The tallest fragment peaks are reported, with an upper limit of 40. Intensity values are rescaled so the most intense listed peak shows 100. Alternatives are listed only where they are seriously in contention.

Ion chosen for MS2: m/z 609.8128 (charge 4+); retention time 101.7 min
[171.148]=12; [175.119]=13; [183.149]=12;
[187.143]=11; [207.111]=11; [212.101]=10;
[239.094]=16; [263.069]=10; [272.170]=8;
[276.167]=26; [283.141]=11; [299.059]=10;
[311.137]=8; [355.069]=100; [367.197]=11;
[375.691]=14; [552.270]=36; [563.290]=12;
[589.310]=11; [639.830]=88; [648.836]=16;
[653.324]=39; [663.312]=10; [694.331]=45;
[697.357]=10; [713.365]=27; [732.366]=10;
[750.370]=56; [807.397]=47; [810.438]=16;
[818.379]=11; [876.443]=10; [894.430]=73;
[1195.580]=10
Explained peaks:
  175.119 y1 +R
  276.167 y2 +T
  552.270 y4 +FE
  653.324 y5 +T
  750.370 y6 +P
  375.691 y6(2+)
  807.397 y7 +G
  894.430 y8 +S
  732.366 y19(3+)
  648.836 b11(2+)
  694.331 y12-NH3(2+)
  589.310 b10-H2O(2+)
  639.830 b11-H2O(2+)
  713.365 b12-H2O(2+)
Likeliest peptide: IQRPLHEGTYTFVSGPTFETR (strong, 90%)
Calculated mass: 2435.2234 Da
Intensity explained: 62%
Bond coverage: 9 of 20
Taxon: Saccharomyces cerevisiae
Observed mass: 2435.222 Da

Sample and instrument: The sample comes from Saccharomyces cerevisiae. Protein cleavage by trypsin. The instrument used was Q Exactive.